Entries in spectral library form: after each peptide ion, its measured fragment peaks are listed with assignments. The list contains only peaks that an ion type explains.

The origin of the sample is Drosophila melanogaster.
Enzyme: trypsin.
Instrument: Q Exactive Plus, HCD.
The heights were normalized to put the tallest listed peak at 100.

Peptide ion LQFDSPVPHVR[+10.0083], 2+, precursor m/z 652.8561
101.071,10.4 Imm-Q
110.072,12.8 Imm-H
120.081,23.7 Imm-F
185.128,20.9 y1
225.124,26.4 b2-NH3
242.150,100.0 b2
518.308,64.1 y4
587.306,11.0 y10-H2O^2
714.429,49.9 y6
801.461,45.8 y7
916.488,33.0 y8
1063.557,87.6 y9
Estimated probability: 0.99